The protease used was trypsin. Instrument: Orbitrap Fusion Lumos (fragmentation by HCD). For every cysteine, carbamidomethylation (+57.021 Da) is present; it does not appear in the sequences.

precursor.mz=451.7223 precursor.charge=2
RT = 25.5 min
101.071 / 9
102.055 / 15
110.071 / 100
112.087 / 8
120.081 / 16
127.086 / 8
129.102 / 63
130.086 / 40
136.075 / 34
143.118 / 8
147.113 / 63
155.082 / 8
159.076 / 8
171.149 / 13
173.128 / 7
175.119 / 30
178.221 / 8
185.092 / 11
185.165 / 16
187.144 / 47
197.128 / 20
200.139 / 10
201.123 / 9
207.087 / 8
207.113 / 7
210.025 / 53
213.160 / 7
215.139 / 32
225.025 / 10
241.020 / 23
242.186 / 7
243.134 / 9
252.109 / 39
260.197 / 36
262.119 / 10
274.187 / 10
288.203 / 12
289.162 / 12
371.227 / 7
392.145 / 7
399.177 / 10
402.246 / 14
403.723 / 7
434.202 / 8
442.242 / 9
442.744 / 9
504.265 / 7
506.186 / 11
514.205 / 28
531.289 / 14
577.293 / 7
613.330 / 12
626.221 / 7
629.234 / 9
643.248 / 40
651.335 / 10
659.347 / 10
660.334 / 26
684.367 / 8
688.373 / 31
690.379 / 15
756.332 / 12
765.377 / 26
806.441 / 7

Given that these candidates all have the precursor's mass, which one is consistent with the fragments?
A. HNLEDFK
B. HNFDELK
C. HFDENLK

B = HNFDELK.

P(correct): 0.99
Identified fragments: y1 (147.113) | y2 (260.197) | y4 (504.265) | y5 (651.335) | y6 (765.377) | b2 (252.109) | b3 (399.177) | b4 (514.205) | b5 (643.248) | b6 (756.332) | y1-H2O (129.102) | y1-NH3 (130.086) | y2-H2O (242.186) | y3-H2O (371.227) | b5-NH3 (626.221) | int. FDE (392.145) | int. NFDE (506.186) | E immonium (102.055) | H immonium (110.071) | F immonium (120.081)